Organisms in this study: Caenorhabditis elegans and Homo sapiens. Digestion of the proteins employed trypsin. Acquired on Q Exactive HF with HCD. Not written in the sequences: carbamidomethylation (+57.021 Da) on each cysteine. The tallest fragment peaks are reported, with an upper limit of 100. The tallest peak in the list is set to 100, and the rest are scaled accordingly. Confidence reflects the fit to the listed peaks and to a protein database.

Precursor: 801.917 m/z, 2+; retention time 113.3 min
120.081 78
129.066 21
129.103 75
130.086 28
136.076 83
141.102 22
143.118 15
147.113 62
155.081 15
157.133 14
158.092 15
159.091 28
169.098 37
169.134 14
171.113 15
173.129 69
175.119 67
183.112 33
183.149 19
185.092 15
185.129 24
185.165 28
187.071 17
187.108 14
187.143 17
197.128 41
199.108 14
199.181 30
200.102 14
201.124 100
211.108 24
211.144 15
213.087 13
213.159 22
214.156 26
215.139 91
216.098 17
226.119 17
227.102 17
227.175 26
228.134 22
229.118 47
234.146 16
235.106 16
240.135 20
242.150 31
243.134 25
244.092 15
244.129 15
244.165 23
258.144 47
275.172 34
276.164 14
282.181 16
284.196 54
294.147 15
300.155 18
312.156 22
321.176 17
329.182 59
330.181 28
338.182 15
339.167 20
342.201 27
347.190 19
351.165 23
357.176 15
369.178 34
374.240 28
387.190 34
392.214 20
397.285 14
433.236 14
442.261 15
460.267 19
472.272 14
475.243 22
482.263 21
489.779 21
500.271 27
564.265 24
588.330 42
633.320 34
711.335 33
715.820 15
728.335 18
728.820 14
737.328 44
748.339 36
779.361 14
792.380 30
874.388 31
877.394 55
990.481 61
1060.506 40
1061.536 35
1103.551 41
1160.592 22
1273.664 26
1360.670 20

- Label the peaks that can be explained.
  201.124 is y2-NH3; 215.139 is a2; 129.103 is y1-H2O; 147.113 is y1; 990.481 is y10; 877.394 is y9; 284.196 is internal-GLL; 258.144 is y3-NH3; 1103.551 is y11; 748.339 is y8; 275.172 is y3; 387.190 is b4; 633.320 is y7; 369.178 is b4-H2O; 374.240 is y4; 130.086 is y1-NH3; 500.271 is b5; 1273.664 is y13; 243.134 is b2; 228.134 is internal-VGA; 312.156 is b3-H2O; 482.263 is b5-H2O

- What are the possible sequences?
  EISGLLIEN[Deamidated]GSDVGAK (very strong, 99%)

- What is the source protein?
  AO13 ankyrin (unc-44, Q17343, Caenorhabditis elegans), residues 670 to 685.

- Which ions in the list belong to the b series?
  b2, b4 and b5.

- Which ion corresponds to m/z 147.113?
  The ion y1 gives the peak at m/z 147.113; it corresponds to the last residue (K), charge 1+.

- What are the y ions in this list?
  y1, y3, y4, y7, y8, y9, y10, y11 and y13.